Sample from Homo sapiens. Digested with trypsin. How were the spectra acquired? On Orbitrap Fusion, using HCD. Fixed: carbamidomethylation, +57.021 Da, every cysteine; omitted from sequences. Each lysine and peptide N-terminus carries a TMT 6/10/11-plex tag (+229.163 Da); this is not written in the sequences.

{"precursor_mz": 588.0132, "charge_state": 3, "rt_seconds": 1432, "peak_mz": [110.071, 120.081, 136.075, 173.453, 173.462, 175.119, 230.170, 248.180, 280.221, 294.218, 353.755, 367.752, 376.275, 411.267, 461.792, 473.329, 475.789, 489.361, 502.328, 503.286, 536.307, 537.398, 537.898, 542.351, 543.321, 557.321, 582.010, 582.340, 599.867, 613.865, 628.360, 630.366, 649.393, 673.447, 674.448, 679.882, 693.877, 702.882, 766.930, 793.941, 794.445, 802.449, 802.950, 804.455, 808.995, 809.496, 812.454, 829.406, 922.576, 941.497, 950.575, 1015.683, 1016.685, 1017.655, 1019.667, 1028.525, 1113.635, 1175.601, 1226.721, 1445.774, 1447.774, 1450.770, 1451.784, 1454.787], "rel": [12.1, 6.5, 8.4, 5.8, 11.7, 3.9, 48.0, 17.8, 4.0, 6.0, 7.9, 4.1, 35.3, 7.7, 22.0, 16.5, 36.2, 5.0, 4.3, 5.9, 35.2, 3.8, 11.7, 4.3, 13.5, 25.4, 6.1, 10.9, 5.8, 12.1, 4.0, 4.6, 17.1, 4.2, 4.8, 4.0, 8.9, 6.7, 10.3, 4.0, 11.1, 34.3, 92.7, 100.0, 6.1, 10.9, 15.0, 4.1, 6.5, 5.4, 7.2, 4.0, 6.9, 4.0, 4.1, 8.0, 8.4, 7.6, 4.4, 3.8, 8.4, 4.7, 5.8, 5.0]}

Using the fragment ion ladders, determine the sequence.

Precursor neutral mass is 1761.018 Da (m/z 588.0132, charge state 3+).

The y ions, taken from the C-terminus, build up from water plus a proton (19.018):
y1 376.275: +357.257 = K(+229.16)
y2 536.307: +160.032 = C(+57.02)
y3 649.393: +113.086 = L/I
y4 812.454: +163.061 = Y
y5 941.497: +129.043 = E
y6 1028.525: +87.028 = S
y7 1175.601: +147.076 = F
MH+ - last y ion: 586.42 = K(+229.16) with the terminal +229.16

From a start of one proton (1.007), the b ions read from the N-terminal end:
b? 950.575: +949.568 = an unresolved gap
b? 1113.635: +163.060 = Y
b? 1226.721: +113.086 = L/I
Spacing between the final b ion and MH+ minus water: 517.29 = possibly C(+57.02) + K(+229.16) (order not shown)

The peptide comes out as KFSEYLCK, calculated mass 1761.010 Da. The steps do not tell L from I, so the letters chosen there are not shown by the ladders.

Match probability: 99%
Matched peaks: 120.081 [immonium F], 136.075 [immonium Y], 230.170 [whole tag], 294.218 [b1++], 367.752 [b2++], 376.275 [y1], 411.267 [b3++], 475.789 [b4++], 536.307 [y2], 557.321 [b5++], 582.010 [parent-H2O+++], 582.340 [parent-NH3+++], 613.865 [b6++], 649.393 [y3], 693.877 [b7++], 794.445 [y4-H2O], 812.454 [y4], 922.576 [a4], 941.497 [y5], 950.575 [b4], 1028.525 [y6], 1113.635 [b5], 1175.601 [y7], 1226.721 [b6]